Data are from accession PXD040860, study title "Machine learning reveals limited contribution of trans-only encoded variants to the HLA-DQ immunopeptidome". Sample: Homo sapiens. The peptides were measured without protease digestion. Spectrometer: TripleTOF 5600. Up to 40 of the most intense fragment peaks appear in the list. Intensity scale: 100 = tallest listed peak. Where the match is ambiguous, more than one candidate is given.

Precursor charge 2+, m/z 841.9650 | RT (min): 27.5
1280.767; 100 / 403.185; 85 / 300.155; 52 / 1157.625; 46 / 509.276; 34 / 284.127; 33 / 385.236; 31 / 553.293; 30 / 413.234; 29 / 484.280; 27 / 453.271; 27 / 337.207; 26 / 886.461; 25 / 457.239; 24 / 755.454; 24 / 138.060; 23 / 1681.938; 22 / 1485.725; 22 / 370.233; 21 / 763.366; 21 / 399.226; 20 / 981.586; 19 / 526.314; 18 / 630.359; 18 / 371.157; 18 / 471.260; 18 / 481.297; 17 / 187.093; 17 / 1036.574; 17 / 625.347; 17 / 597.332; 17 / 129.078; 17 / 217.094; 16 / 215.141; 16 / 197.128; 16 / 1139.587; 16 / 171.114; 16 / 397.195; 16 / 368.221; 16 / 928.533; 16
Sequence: LGELIGTLNAAKVPADT
P(correct): 90%
Alternative assignments: none
Chemical formula: C74H127N19O25
Mass error: -5.7 ppm
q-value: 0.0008
From protein: Triosephosphate isomerase (TPI1, P60174)
Residues: 22-38
Measured neutral mass: 1681.915 Da
Order not shown by the fragments: L1-G2, G6-L8, N9-V13, P14-T17
Interpreted peaks:
403.185	y4
886.461	y9
1157.625	y12
171.114	b2
300.155	b3
413.234	b4
526.314	b5
1280.767	b13
1139.587	y12-H2O
1036.574	b11-NH3
284.127	int PAD